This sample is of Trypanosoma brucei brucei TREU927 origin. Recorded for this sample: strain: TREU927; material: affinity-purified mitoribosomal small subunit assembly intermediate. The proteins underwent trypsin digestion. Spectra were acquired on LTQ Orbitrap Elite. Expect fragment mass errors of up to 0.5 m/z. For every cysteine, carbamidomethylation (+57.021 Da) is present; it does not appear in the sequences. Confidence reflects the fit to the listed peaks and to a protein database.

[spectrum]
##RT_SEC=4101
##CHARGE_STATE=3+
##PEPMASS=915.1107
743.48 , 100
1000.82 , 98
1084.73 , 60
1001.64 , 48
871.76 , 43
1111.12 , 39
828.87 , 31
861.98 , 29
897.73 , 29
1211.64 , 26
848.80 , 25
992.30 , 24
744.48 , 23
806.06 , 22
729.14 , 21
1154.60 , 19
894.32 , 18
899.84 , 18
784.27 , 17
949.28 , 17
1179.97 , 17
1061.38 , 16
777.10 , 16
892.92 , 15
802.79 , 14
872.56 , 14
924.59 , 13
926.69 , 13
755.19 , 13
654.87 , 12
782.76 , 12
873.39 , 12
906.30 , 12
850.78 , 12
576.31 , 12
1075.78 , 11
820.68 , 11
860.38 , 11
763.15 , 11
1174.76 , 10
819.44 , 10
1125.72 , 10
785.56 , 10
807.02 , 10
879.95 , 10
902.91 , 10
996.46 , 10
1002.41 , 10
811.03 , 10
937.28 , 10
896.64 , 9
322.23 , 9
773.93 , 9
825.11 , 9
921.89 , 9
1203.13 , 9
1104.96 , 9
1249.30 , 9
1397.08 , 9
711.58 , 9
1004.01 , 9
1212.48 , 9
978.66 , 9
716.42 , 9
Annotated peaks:
ion	m/z
y2	322.23
y6	743.48
y7	871.76
y8	1000.82
y10	1174.76
b10	1125.72
b13++	729.14
b14++	785.56
b17++	937.28
b22++	1211.64
b9-H2O	978.66
b18-H2O++	992.30
b15++ or y22-H2O+++	828.87
y6 iso1	744.48
y8 iso1	1001.64
Peptide call: Q[Deamidated]LGMDHALEEALM[Oxidation]LSSEQPPLNFR [0.75]